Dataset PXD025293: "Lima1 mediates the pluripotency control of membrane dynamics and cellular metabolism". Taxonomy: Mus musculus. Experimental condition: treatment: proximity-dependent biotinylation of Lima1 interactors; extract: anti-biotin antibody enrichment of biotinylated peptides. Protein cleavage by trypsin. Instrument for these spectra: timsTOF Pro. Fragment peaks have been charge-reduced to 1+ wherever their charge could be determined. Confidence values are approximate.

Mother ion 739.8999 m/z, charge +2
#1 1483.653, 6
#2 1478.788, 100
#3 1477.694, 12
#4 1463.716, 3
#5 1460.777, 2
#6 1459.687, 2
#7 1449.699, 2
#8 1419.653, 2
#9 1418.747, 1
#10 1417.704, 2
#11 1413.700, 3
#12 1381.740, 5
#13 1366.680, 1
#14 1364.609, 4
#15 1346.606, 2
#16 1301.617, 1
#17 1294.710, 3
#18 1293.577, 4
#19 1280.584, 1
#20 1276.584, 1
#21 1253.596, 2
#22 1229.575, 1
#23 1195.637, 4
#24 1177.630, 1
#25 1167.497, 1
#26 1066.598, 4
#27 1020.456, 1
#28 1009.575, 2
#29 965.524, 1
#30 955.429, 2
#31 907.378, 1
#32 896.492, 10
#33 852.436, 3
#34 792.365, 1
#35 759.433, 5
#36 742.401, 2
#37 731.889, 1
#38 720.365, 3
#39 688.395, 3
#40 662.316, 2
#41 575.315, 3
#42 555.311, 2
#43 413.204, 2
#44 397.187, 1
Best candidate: PSVEGLHAIVVSDR
Certainty: 0.99
Other possibilities: -
Mods: none; Calculated monoisotopic mass: 1477.7889 Da; Backbone bonds with an ion: 9 of 13; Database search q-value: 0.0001; From protein: Ragulator complex protein LAMTOR3 (Lamtor3, O88653); Organism: Mus musculus; Residues the ladder does not order: V10-R14
Peaks accounted for: 413.204: b(4); 575.315: y(5); 688.395: y(6); 720.365: b(7); 742.401: y(7)-17; 759.433: y(7); 896.492: y(8); 1009.575: y(9); 1066.598: y(10); 1177.630: y(11)-18; 1195.637: y(11); 1294.710: y(12); 1381.740: y(13); 1478.788: p